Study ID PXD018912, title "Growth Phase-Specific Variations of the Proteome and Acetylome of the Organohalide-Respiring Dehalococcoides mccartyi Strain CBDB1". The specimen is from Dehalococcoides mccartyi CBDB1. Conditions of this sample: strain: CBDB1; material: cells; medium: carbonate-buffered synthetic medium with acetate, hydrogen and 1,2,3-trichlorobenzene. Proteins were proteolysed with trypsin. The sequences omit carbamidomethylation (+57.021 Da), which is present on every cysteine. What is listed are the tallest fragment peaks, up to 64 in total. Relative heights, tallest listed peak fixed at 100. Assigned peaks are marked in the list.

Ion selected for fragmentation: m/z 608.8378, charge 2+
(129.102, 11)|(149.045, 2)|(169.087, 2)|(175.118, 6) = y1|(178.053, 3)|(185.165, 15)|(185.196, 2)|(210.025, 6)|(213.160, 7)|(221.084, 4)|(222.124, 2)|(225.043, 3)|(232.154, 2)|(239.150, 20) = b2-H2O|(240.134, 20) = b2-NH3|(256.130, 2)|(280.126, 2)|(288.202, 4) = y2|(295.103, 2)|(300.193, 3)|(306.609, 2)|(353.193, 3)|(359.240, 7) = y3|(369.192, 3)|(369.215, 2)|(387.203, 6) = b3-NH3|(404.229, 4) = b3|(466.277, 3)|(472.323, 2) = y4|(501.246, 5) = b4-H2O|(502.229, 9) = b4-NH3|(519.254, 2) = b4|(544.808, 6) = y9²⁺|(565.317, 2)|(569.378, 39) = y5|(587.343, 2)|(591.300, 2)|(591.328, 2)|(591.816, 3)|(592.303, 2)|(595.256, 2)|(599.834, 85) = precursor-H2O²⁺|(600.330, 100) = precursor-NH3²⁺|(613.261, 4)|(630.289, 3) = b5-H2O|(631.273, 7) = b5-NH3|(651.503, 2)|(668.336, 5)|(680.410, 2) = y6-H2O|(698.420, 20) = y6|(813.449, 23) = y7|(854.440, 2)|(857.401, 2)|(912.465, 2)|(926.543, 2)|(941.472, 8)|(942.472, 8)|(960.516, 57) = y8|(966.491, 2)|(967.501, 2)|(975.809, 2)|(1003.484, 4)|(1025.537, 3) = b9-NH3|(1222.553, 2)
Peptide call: QKFDEPIAIR (prob. 0.99)
Chemical formula: C55H89N15O16
Calculated monoisotopic mass: 1215.6612 Da
Explained intensity: 75%
Organism: Dehalococcoides mccartyi
Order taken from the database: none